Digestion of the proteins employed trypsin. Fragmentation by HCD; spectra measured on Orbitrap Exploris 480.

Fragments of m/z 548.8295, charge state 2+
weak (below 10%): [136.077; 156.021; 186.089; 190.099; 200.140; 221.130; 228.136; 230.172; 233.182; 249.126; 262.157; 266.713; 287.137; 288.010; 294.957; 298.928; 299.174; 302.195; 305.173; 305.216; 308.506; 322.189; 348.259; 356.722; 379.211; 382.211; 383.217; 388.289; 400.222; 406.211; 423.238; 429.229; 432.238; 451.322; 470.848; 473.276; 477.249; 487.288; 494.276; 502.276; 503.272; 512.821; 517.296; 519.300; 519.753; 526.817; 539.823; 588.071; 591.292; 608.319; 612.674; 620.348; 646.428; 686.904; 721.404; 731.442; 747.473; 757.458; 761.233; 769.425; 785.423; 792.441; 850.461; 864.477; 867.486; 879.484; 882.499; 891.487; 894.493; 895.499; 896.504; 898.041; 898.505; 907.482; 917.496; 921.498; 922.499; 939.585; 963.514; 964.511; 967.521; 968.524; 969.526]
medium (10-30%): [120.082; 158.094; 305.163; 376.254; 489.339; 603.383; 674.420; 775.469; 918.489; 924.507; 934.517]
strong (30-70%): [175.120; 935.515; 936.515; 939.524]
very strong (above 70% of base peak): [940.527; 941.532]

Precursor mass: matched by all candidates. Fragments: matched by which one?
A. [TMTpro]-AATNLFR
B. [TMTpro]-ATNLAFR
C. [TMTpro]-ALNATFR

C

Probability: 0.99
Assigned peaks: y1 (175.120), b3 (603.383), immonium F (120.082), b4 (674.420), b1 (376.254), y1-17 (158.094), y2-17 (305.163), b2 (489.339), b5 (775.469), y2 (322.189), y6 (721.404), cleaved tag (305.216), y5-17 (591.292), b5-18 (757.458), y3-17 (406.211), y3 (423.238), y4 (494.276), internal LNA (299.174), y5 (608.319), a1 (348.259), a4 (646.428), parent-18^2+ (539.823), a5 (747.473), internal NAT (287.137), y4-17 (477.249), internal LNAT (400.222)